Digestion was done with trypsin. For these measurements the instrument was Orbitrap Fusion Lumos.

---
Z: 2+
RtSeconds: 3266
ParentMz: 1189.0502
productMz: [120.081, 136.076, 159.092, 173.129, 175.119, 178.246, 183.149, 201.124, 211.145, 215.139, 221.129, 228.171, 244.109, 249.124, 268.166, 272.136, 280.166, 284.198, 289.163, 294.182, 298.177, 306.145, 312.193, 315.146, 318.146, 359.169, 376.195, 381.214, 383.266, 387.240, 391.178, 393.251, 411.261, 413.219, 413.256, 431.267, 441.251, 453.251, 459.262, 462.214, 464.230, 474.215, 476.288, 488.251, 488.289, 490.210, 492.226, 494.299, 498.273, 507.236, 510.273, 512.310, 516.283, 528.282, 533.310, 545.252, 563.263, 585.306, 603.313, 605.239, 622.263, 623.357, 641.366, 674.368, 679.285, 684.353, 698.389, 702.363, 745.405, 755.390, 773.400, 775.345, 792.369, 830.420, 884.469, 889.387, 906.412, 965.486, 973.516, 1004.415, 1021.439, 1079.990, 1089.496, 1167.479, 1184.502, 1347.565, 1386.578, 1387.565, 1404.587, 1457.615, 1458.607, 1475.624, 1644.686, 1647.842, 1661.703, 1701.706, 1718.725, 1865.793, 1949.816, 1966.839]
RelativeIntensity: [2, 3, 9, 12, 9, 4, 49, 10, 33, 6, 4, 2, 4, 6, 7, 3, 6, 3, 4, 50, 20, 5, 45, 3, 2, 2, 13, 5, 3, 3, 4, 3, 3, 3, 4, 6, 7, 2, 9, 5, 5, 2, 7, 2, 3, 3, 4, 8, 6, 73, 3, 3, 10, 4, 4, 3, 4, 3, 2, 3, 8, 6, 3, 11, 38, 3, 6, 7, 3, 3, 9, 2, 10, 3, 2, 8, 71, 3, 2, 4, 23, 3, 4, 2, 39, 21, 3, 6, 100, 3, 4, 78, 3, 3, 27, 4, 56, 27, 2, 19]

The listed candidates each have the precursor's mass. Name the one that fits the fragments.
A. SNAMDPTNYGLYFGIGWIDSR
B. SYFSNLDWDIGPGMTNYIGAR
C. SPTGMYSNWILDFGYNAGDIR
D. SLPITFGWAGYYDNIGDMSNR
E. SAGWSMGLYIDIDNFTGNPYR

Select D (SLPITFGWAGYYDNIGDMSNR).

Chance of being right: 99%
Ions assigned: 1404.59: y12+, 1475.62: y13+, 507.24: y4+, 906.41: y8+, 1718.73: y15+, 294.18: int. PIT-H2O, 183.15: int. LP-CO, 312.19: int. PIT, 1184.50: y10+, 679.29: y6+, 211.15: int. LP, 1865.79: y16+, 1661.70: y14+, 1021.44: y9+, 1347.57: y11+, 298.18: b3+, 1966.84: y17+, 376.20: y3+, 173.13: a2+, 792.37: y7+, 516.28: int. PITFG, 201.12: b2+, 159.09: immonium W, 175.12: y1+, 459.26: int. PITF, 889.39: y8-NH3+, 494.30: b5-H2O+, 622.26: y5+, 702.36: int. PITFGW, 249.12: int. TF, 280.17: b3-H2O+, 698.39: b7-H2O+, 1387.57: y12-NH3+, 215.14: int. IT, 306.15: int. TFG, 462.21: int. FGWA, 492.23: int. TFGW, 1458.61: y13-NH3+, 391.18: int. FGW, 289.16: y2+, 244.11: int. GW, 1701.71: y15-NH3+, 221.13: int. TF-CO, 1004.42: y9-NH3+, 272.14: y2-NH3+, 1079.99: y19-H2O++, 512.31: b5+, 641.37: b6-H2O+, 136.08: immonium Y, 490.21: y4-NH3+, 393.25: b4-H2O+, 1644.69: y14-NH3+, 411.26: b4+, 1386.58: y12-H2O+, 315.15: int. GWA, 1457.62: y13-H2O+, 383.27: a4+, 605.24: y5-NH3+, 359.17: y3-NH3+, 1949.82: y17-NH3+, 1167.48: y10-NH3+, 884.47: b8-H2O+, 775.35: y7-NH3+, 973.52: b9+, 120.08: immonium F